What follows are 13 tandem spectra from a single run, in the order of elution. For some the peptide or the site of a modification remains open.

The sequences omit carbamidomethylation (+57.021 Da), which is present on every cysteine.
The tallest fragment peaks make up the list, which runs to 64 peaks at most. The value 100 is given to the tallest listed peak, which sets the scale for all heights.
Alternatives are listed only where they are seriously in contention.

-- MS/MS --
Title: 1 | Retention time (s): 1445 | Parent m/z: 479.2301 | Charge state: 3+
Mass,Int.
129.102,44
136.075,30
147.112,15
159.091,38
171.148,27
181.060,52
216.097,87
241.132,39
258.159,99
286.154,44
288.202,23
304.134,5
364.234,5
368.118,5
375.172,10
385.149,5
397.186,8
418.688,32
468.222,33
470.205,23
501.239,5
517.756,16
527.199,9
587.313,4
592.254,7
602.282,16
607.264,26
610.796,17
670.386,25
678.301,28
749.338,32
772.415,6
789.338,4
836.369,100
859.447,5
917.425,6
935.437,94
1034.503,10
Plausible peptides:
- [Gln->pyro-Glu]-QFELTMSPDLSGK	very likely, 90%
Mods: cyclisation to pyroglutamate on the N-terminus
Bond coverage: 4 of 12
Matched peaks: 129.102: y1-H2O; 147.112: y1; 468.222: y9++; 501.239: b4; 602.282: b5; 917.425: b8; 935.437: y9

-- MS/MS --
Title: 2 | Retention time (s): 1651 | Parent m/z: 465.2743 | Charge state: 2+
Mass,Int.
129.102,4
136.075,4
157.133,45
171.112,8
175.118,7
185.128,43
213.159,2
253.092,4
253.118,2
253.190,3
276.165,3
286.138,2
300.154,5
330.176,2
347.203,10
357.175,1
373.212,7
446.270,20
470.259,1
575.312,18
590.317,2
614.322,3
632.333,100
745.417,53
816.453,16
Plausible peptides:
- LAIGEVATR	near certain, 99%
Mods: none
Bond coverage: 8 of 8
From protein: Integral membrane protein (MSMEG_5066, A0R2C8)
Residues: 131-139
Matched peaks: 157.133: a2; 171.112: int(IG); 175.118: y1; 185.128: b2; 276.165: y2; 286.138: int(GEV); 300.154: int(IGE); 330.176: y3-NH3; 347.203: y3; 357.175: int(GEVA); 373.212: y7++; 446.270: y4; 575.312: y5; 614.322: y6-H2O; 632.333: y6; 745.417: y7; 816.453: y8

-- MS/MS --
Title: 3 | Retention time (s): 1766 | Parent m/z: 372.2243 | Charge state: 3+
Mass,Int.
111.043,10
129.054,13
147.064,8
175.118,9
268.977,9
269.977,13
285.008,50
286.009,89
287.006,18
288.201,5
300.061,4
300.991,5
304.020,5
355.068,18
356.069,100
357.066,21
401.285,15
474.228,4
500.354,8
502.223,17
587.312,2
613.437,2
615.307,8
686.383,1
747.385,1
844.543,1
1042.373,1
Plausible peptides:
- RDTELVILR	very likely, 90%
Mods: none
Bond coverage: 5 of 8
From protein: Carboxymuconolactone decarboxylase (MSMEI_0884, I7G4D8)
Residues: 73-81
Matched peaks: 175.118: y1; 288.201: y2; 401.285: y3; 474.228: a4; 500.354: y4; 502.223: b4; 587.312: a5; 613.437: y5; 615.307: b5

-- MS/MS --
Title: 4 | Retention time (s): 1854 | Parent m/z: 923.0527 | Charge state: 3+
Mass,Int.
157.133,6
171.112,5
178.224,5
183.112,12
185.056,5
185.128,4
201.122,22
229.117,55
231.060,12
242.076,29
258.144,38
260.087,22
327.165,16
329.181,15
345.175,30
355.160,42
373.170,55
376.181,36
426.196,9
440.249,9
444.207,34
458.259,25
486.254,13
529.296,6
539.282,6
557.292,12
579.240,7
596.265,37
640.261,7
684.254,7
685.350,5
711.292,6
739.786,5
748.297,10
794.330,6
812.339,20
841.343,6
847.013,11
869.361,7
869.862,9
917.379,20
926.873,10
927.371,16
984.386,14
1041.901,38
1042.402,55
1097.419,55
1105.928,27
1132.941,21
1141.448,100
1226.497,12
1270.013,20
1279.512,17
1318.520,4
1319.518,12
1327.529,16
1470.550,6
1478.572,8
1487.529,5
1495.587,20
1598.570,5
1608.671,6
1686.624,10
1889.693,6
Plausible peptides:
- IDSGLAQDDDELSEHTNDTDGYKND	near certain, 99%
Mods: none
Bond coverage: 18 of 24
From protein: Preprotein translocase, YajC subunit (yajC, A0QWJ1)
Residues: 83-107
Matched peaks: 157.133: int(LA-CO); 171.112: int(GL); 185.128: int(LA); 201.122: a2; 229.117: b2; 231.060: y2-NH3; 242.076: int(DSG-H2O); 258.144: int(SGL); 260.087: int(DSG); 329.181: int(SGLA); 345.175: a4; 355.160: b4-H2O; 373.170: b4; 376.181: y3; 458.259: a5; 486.254: b5; 529.296: a6; 539.282: b6-H2O; 557.292: b6; 579.240: y5-NH3; 596.265: y5; 640.261: y11++; 685.350: b7; 711.292: y6; 739.786: y13-NH3++; 748.297: y13++; 794.330: y7-H2O; 812.339: y7; 847.013: y23+++; 869.361: y15++; 869.862: y15++ M+1; 917.379: prec-NH3+++; 926.873: y16++; 927.371: y8; 984.386: y17++; 1041.901: y18++; 1042.402: y18++ M+1; 1097.419: y19-NH3++; 1105.928: y19++; 1132.941: y20-NH3++; 1141.448: y20++; 1226.497: y22++; 1270.013: y23++; 1279.512: y11; 1318.520: y24-H2O++; 1327.529: y24++; 1478.572: y13-NH3; 1495.587: y13; 1608.671: y14

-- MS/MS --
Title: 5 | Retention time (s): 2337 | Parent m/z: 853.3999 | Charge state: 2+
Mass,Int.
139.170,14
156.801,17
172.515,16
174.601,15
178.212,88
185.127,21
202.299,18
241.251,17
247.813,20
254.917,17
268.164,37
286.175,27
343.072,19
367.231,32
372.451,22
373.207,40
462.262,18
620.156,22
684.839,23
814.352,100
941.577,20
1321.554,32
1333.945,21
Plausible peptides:
- ALTVSGFTDPDNDPEK	very likely, 90%
Mods: none
Bond coverage: 5 of 15
From protein: Trehalose monomycolate exporter MmpL3 (mmpL3, A0QP27)
Residues: 481-496
Matched peaks: 185.127: b2; 268.164: b3-H2O; 286.175: b3; 367.231: b4-H2O; 373.207: y3; 814.352: y7; 1321.554: y12

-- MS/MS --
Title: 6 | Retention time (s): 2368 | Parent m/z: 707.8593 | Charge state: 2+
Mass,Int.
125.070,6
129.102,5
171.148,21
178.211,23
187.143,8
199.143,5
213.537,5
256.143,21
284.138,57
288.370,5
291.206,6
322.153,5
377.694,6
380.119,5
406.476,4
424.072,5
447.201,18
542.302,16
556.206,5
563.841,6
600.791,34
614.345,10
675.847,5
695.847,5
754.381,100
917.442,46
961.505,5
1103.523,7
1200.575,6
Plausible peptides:
- LTPWYPDAQPAR	very likely, 90%
Mods: none
Bond coverage: 5 of 11
From protein: Integral membrane indolylacetylinositol arabinosyltransferase EmbC (embC, I7FMU5)
Residues: 1043-1054
Matched peaks: 187.143: a2; 256.143: int(PW-CO); 284.138: int(PW); 377.694: y7++; 447.201: int(PWY); 542.302: y5; 600.791: y10++; 754.381: y7; 917.442: y8; 1103.523: y9; 1200.575: y10

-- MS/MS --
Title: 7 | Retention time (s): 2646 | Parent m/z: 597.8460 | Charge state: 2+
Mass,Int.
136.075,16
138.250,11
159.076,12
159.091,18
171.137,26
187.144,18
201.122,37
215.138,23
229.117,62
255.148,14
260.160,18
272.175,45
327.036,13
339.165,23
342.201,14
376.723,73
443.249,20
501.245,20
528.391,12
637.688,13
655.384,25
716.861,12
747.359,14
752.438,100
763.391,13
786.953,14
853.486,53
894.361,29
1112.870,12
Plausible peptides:
- DLITPPALAQR	very likely, 90%
Mods: none
Bond coverage: 4 of 10
Matched peaks: 187.144: int(IT-CO); 201.122: a2; 215.138: int(IT); 229.117: b2; 342.201: b3; 376.723: y7++; 443.249: b4; 655.384: y6; 752.438: y7; 853.486: y8

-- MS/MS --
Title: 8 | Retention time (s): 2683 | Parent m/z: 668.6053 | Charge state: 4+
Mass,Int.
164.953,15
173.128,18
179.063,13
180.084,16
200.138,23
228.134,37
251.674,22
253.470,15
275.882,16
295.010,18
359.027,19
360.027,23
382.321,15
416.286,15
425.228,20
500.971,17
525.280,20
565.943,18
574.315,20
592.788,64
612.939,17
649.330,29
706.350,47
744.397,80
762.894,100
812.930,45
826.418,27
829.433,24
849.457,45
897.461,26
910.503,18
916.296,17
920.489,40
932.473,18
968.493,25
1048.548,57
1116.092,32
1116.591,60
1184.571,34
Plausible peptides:
- SVVHAANLGAQVINISEAACYKVTR	very likely, 90%
Mods: only the fixed ones
Bond coverage: 10 of 24
From protein: Mycosin-1 (mycP1, A0QNL1)
Residues: 187-211
Matched peaks: 200.138: int(NL-CO); 228.134: int(NL); 425.228: b9++; 574.315: b12++; 592.788: y10++; 649.330: y11++; 706.350: y12++; 762.894: y13++; 826.418: y6; 849.457: b9; 897.461: y7; 920.489: b10; 968.493: y8; 1048.548: b11; 1116.092: y21-H2O++; 1116.591: y21-H2O++ M+1; 1184.571: y10

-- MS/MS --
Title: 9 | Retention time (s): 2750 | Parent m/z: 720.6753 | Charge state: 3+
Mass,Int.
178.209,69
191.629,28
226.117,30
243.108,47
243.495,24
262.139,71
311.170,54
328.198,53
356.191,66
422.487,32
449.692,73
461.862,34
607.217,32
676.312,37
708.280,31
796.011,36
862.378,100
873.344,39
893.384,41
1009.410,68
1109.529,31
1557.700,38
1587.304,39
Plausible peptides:
- LGGGAPSLAEANLM[Oxidation]DAEEAAEK	toss-up, 60%
Matched peaks: 226.117: int(GAP); 243.108: int(GGGA); 328.198: a5; 356.191: b5; 676.312: y6; 862.378: y8; 1009.410: y9

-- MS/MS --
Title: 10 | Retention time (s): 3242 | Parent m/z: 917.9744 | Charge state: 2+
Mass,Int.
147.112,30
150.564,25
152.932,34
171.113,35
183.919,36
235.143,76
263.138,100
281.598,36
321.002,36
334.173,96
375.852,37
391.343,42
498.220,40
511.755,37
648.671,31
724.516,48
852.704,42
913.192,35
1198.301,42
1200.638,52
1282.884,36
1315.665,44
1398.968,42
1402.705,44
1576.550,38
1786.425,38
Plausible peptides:
- YVAVSDPDQLATELVSK	very likely, 90%
Mods: none
Bond coverage: 6 of 16
From protein: Lipoprotein LpqB (lpqB, A0QTK4)
Residues: 188-204
Matched peaks: 147.112: y1; 235.143: a2; 263.138: b2; 334.173: b3; 1200.638: y11; 1315.665: y12; 1402.705: y13

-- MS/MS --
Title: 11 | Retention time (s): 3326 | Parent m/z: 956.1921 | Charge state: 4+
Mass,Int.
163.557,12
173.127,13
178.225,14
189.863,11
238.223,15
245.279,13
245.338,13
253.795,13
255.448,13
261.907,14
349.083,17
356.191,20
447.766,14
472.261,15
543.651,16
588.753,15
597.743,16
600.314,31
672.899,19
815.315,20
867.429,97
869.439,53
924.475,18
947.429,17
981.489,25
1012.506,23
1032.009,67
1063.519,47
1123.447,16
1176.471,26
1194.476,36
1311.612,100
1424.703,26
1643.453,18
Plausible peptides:
- EGYALEHCYAYSDSITDLPMLETVGHPTAVNPDR	toss-up, 60%
Matched peaks: 597.743: b10++; 600.314: y5; 867.429: y16++; 869.439: y8; 981.489: y18++; 1032.009: y19++; 1063.519: y10; 1123.447: b9; 1176.471: b10-H2O; 1194.476: b10

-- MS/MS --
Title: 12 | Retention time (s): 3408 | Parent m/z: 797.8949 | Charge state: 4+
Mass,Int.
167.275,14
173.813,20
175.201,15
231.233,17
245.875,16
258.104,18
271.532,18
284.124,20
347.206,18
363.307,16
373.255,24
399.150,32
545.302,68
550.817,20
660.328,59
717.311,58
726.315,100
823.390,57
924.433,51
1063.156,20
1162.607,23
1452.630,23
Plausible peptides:
- GAINAAWDKLGGSAGVLGVPADDETYDGDVVR	toss-up, 60%
Matched peaks: 284.124: int(PAD); 373.255: y3; 399.150: int(PADD); 545.302: y5; 660.328: y6; 717.311: y13-H2O++; 726.315: y13++; 823.390: y7; 924.433: y8

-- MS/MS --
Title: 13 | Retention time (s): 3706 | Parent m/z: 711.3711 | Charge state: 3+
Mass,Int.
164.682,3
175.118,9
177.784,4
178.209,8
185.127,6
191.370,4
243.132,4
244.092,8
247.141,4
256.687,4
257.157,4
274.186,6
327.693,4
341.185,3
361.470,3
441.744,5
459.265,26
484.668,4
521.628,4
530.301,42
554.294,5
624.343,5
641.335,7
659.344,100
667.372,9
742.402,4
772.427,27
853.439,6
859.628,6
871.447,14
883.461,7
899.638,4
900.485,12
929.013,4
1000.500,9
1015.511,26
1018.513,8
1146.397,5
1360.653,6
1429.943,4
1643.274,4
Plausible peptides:
- IAAGTTGLGEFVDQIEAGQVR	near certain, 99%
Mods: none
Bond coverage: 12 of 20
Matched peaks: 175.118: y1; 185.127: b2; 243.132: int(IE); 244.092: int(DQ); 247.141: int(FV); 257.157: y2-NH3; 274.186: y2; 441.744: y8-H2O++; 459.265: y4; 530.301: y5; 554.294: b7-H2O; 641.335: y6-H2O; 659.344: y6; 667.372: b8-H2O; 742.402: b9; 772.427: y7; 853.439: b10-H2O; 871.447: b10; 883.461: y8-NH3; 900.485: y8; 1000.500: b11-H2O; 1015.511: y9; 1018.513: b11

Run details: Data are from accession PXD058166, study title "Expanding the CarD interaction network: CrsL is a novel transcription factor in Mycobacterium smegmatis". Species of origin: Mycolicibacterium smegmatis. FLAG pull-downs were used to find interaction partners of the essential transcription factor CarD and of ApeB in Mycobacterium smegmatis. Eluates from CarD-FLAG, ApeB-FLAG and untagged wild-type strains were analysed at exponential and stationary growth phase, one run each. Experimental condition: material: cells; genotype: wild type (untagged); time: stationary phase (24 h); medium: Middlebrook 7H9 with 0.2% glycerol and 0.05% Tween 80; extract: anti-FLAG immunoprecipitation eluate. Digestion enzyme: trypsin. The fragmentation method was HCD, and the measurements were made on Orbitrap Fusion Lumos.